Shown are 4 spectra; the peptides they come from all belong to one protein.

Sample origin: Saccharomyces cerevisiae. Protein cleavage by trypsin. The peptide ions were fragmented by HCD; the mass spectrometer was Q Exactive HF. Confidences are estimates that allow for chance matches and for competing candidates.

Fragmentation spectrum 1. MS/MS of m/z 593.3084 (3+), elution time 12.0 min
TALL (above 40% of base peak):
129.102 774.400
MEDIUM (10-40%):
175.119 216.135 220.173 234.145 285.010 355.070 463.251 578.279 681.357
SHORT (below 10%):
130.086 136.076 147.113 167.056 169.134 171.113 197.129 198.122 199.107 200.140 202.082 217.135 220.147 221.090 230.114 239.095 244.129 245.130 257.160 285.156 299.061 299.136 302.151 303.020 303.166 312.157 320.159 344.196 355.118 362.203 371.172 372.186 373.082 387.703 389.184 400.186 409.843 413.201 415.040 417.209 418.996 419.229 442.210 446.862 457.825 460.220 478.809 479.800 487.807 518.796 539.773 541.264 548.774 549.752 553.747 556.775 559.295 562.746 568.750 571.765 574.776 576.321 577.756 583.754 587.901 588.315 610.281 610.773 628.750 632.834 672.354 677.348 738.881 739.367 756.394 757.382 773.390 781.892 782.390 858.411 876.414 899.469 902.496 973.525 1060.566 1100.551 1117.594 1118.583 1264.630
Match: SKSNPFGSAKPVDTQSK
Reliability: very high, 99%
Interpreted peaks:
129.102,y_1-H2O
130.086,y_1-NH3
147.113,y_1
198.122,b_2-H2O
199.107,b_2-NH3
216.135,b_2
234.145,y_2
285.156,b_3-H2O
299.136,internal-SNP
302.151,internal-PFG
303.166,b_3
312.157,internal-PVD
344.196,y_3-H2O
362.203,y_3
387.703,y_7++
389.184,internal-PFGS
400.186,b_4-NH3
413.201,internal-PVDT
417.209,b_4
460.220,internal-PFGSA
463.251,y_4
541.264,internal-PVDTQ
559.295,y_11++
578.279,y_5
588.315,internal-PFGSAK
632.834,y_12++
672.354,y_13-H2O++
677.348,y_6
681.357,y_13++
756.394,y_7-H2O
757.382,y_7-NH3
773.390,y_15-NH3++
774.400,y_7
781.892,y_15++
782.390,y_15++ isotope
858.411,b_9-H2O
876.414,b_9
902.496,y_8
973.525,y_9
1060.566,y_10
1100.551,y_11-NH3
1117.594,y_11

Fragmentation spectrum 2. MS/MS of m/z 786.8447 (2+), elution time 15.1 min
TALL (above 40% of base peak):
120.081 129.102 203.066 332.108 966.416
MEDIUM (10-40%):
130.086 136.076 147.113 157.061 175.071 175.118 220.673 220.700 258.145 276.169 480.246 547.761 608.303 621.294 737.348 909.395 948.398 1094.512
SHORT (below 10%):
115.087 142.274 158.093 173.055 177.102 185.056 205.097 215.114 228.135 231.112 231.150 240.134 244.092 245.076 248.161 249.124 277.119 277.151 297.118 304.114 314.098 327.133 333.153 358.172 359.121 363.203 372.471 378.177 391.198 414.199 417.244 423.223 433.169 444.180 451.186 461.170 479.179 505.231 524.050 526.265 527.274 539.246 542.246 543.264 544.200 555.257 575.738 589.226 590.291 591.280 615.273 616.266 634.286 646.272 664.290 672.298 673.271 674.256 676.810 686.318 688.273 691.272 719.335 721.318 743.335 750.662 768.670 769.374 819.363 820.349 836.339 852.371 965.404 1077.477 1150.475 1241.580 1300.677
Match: SDEFKGGDEQGFEK
Reliability: very high, 99%
Interpreted peaks:
120.081,F immonium
129.102,y_1-H2O
130.086,y_1-NH3
147.113,y_1
173.055,internal-GD
175.071,a_2
177.102,internal-GF-CO
185.056,b_2-H2O
203.066,b_2
205.097,internal-GF
245.076,internal-DE
249.124,internal-EF-CO
258.145,y_2-H2O
276.169,internal-FK
277.119,internal-EF
304.114,a_3
314.098,b_3-H2O
332.108,b_3
333.153,internal-QGF
358.172,internal-KGGD
359.121,internal-GGDE
423.223,y_3
451.186,a_4
461.170,b_4-H2O
479.179,b_4
480.246,y_4
539.246,y_10-NH3++
547.761,y_10++
575.738,b_11++
590.291,y_5-H2O
591.280,y_5-NH3
608.303,y_5
621.294,y_11++
664.290,b_6
676.810,y_12-H2O++
719.335,y_6-H2O
721.318,b_7
737.348,y_6
743.335,y_13++
836.339,b_8
852.371,y_7
909.395,y_8
948.398,y_9-H2O
966.416,y_9
1077.477,y_10-NH3
1094.512,y_10
1150.475,b_11
1241.580,y_11

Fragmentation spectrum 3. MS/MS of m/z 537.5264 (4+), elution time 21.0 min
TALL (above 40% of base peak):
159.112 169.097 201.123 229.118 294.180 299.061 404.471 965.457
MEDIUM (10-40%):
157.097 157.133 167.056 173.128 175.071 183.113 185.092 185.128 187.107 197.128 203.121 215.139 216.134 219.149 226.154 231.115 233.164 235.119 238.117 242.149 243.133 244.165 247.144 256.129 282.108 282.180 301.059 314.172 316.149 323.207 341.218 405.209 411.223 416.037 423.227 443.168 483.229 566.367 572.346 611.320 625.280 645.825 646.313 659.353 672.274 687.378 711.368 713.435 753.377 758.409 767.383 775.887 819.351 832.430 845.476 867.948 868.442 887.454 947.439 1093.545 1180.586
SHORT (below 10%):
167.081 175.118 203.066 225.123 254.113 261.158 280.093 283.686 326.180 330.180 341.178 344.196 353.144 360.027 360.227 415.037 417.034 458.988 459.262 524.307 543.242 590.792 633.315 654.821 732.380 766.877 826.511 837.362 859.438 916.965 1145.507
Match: LDSPALELQSKPDKSDEFK
Reliability: very high, 99%
Interpreted peaks:
201.123,a_2
229.118,b_2
238.117,internal-SPA-H2O
256.129,internal-SPA
282.180,internal-PAL
294.180,y_2
314.172,internal-ALE
316.149,b_3
341.178,internal-KPD
405.209,y_3-H2O
411.223,internal-PALE
423.227,y_3
483.229,y_8++
524.307,internal-PALEL
543.242,internal-PDKSD
590.792,y_10++
611.320,y_16+++
625.280,y_5
645.825,y_11-H2O++
646.313,y_11-NH3++
654.821,y_11++
711.368,y_12++
753.377,y_6
766.877,y_13-H2O++
767.383,y_13-NH3++
775.887,y_13++
832.430,y_14++
859.438,y_15-NH3++
867.948,y_15++
947.439,y_8-H2O
965.457,y_8
1093.545,y_9
1180.586,y_10

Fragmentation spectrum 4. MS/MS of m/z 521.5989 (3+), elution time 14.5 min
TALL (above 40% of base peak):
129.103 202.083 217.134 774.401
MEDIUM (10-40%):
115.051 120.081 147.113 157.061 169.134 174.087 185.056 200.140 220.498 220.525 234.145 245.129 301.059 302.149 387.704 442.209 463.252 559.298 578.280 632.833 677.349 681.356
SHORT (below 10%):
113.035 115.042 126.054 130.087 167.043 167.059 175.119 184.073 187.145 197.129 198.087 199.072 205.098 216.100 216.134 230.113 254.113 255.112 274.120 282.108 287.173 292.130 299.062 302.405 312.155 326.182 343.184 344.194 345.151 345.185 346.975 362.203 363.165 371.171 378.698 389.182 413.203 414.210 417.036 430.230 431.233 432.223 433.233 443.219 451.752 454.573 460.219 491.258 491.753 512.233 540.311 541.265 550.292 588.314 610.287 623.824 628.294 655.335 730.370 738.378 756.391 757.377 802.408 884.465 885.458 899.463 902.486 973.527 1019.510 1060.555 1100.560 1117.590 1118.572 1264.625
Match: SNPFGSAKPVDTQSK
Reliability: very high, 99%
Interpreted peaks:
120.081,F immonium
129.103,y_1-H2O
130.087,y_1-NH3
147.113,y_1
169.134,internal-PV-CO
174.087,a_2
184.073,b_2-H2O
185.056,b_2-NH3
197.129,internal-PV
198.087,internal-QS-H2O
200.140,internal-AK
202.083,b_2
205.098,internal-FG
216.100,internal-QS
216.134,y_2-H2O
217.134,internal-PF-CO
230.113,internal-TQ
234.145,y_2
245.129,internal-PF
274.120,internal-FGS-H2O
282.108,b_3-NH3
287.173,internal-SAK
292.130,internal-FGS
302.149,internal-PFG
312.155,internal-PVD
344.194,y_3-H2O
362.203,y_3
363.165,internal-FGSA
378.698,y_7-H2O++
387.704,y_7++
389.182,internal-PFGS
413.203,internal-PVDT
451.752,y_8++
454.573,y_13+++
460.219,internal-PFGSA
463.252,y_4
541.265,internal-PVDTQ
550.292,y_11-H2O++
559.298,y_11++
578.280,y_5
588.314,internal-PFGSAK
623.824,y_12-H2O++
628.294,internal-PVDTQS
632.833,y_12++
677.349,y_6
681.356,y_13++
738.378,y_14++
756.391,y_7-H2O
757.377,y_7-NH3
774.401,y_7
885.458,y_8-NH3
902.486,y_8
973.527,y_9
1060.555,y_10
1100.560,y_11-NH3
1117.590,y_11

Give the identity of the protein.
Protein PSP2 (PSP2, P50109).

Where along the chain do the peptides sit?
SKSNPFGSAKPVDTQSK (236-252), SNPFGSAKPVDTQSK (238-252), LDSPALELQSKPDKSDEFK (338-356), SDEFKGGDEQGFEK (352-365).

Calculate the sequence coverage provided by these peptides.
Residue count: 45 covered of 593 total (8%).